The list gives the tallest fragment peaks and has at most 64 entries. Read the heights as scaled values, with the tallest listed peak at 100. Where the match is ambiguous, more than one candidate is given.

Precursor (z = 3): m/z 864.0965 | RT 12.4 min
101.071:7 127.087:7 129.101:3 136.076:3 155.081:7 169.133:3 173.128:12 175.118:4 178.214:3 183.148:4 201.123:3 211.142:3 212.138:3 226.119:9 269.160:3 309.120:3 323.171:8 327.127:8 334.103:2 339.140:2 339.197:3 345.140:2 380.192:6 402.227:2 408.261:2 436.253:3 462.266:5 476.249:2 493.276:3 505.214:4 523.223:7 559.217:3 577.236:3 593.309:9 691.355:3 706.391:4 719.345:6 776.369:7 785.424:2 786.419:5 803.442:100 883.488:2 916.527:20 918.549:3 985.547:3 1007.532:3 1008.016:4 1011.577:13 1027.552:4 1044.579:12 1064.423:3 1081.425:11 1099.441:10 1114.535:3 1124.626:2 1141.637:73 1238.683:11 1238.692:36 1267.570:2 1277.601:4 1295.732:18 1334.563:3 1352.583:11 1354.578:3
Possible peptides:
#1 ESQMTPSHGGSPVGPPQLPIMSSLR, 99%
Explained intensity: 81% | Cleavages seen: 13 of 24 | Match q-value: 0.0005 | Precursor neutral mass: 2589.268 Da
What each peak is: y7 = 803.442; y10 = 1141.637; y11 = 1238.692; y8 = 916.527; y12 = 1295.732; y9 = 1044.579; internal-SL-CO = 173.128; b14 = 1352.583; b11-H2O = 1081.425; b11 = 1099.441; y5 = 593.309; internal-PQ = 226.119; b3-H2O = 327.127; internal-PPQ = 323.171; internal-GP = 155.081; internal-PSHGGS = 523.223; imm Q = 101.071; internal-GP-CO = 127.087; internal-GPPQ = 380.192; y7-NH3 = 786.419; y4 = 462.266; internal-LP-CO = 183.148; y1 = 175.118; y6 = 706.391; y9-NH3 = 1027.552; internal-PPQL = 436.253; internal-SL = 201.123; y20^2 = 1007.532; b5 = 577.236; b5-H2O = 559.217; internal-LP = 211.142; b14-H2O = 1334.563; y7^2 = 402.227; b3 = 345.140; y10-NH3 = 1124.626; internal-SHGG = 339.140; y7-H2O = 785.424

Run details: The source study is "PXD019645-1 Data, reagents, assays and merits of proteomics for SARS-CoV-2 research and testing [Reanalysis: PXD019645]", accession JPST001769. Digest: trypsin. Instrument = Orbitrap Fusion Lumos.